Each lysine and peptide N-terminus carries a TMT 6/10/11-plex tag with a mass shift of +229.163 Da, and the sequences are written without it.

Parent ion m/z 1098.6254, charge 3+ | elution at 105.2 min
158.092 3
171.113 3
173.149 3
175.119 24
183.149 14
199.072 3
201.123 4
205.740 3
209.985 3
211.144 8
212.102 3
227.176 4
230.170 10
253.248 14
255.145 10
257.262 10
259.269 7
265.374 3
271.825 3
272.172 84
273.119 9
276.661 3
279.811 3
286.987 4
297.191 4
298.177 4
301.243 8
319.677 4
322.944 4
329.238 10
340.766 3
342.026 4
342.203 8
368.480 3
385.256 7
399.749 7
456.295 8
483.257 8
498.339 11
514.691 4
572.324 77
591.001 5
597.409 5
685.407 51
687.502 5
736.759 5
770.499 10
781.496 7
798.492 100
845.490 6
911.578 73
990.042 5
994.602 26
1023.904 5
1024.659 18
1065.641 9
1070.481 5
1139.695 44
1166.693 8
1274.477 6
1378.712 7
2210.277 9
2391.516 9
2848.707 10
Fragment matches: 158.092 y1-NH3+, 171.113 int(GL), 175.119 y1+, 183.149 int(PL-CO), 201.123 int(VT), 211.144 int(PL), 227.176 int(LL), 230.170 whole tag, 255.145 y2-NH3+, 272.172 y2+, 273.119 int(SQG), 298.177 int(VTP), 301.243 a1+, 329.238 b1+, 342.203 int(DLL), 385.256 y3+, 483.257 int(PLSQG), 498.339 y4+, 572.324 b3+, 597.409 y5+, 685.407 b4+, 770.499 a5+, 781.496 y7-CH4SO+, 798.492 b5+, 845.490 y7+, 911.578 b6+, 994.602 y10-CH4SO+, 1024.659 b7+, 1065.641 y11-CH4SO+, 1139.695 b8+, 1166.693 y12-CH4SO+
Call: VQDLLLLDVTPLSQGLETAGGVM(+15.99)TVLIPR, probable
Monoisotopic mass: 3292.8519 Da
Mass error: +0.7 ppm
Intensity explained: 79%
Precursor neutral mass: 3292.854 Da
Residues the ladder does not order: Q2-D3, V9-V22, M23-T24

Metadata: Organism: Lathyrus oleraceus subsp. oleraceus. The sample: material: seed protein isolate. Enzymatic digestion was performed using trypsin. What were the spectra measured on? Q Exactive.